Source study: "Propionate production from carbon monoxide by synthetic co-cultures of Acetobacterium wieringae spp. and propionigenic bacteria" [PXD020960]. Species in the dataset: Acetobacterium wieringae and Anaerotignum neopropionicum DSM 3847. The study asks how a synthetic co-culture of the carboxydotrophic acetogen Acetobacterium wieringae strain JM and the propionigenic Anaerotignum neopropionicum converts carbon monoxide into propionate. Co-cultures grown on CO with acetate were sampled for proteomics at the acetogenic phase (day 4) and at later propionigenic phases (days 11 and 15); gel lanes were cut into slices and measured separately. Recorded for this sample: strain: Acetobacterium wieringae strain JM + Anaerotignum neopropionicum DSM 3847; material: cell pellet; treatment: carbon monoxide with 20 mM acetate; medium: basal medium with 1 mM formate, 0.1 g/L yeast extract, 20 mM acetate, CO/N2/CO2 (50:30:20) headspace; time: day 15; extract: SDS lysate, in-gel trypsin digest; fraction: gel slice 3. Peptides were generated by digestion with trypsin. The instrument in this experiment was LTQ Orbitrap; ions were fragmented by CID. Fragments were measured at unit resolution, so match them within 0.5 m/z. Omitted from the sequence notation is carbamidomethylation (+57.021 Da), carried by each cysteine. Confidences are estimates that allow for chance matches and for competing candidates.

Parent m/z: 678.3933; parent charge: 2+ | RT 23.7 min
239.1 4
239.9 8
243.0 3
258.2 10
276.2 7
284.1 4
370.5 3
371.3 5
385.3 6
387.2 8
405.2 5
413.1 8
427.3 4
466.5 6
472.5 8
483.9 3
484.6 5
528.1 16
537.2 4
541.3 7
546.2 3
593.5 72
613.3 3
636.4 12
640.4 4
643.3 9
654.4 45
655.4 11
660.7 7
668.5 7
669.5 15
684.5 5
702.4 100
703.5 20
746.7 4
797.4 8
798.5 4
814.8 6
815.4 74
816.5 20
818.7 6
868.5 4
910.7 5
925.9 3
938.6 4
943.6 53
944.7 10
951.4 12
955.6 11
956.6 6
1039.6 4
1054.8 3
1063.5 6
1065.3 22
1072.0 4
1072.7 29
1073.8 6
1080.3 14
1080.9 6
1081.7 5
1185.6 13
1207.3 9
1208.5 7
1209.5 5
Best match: AVIEKLPTVEEK, 99%
Modified residues: none
Molecular formula: C61H106N14O20
Calculated monoisotopic mass: 1354.7708 Da
Bonds covered: 8 of 11
Stretches of unproven order: P7-V9, E11-K12
Ion assignments:
258.2 y2-H2O
276.2 y2
284.1 b3
385.3 a4
387.2 y3-H2O
405.2 y3
413.1 b4
472.5 y8(2+)
541.3 b5
593.5 y10(2+)
636.4 b6-H2O
643.3 y11(2+)
654.4 b6
655.4 b6 M+1
669.5 precursor-H2O(2+)
702.4 y6
703.5 y6 M+1
797.4 y7-H2O
815.4 y7
816.5 y7 M+1
943.6 y8
944.7 y8 M+1
951.4 b9
1063.5 b10-NH3
1072.7 y9
1073.8 y9 M+1
1185.6 y10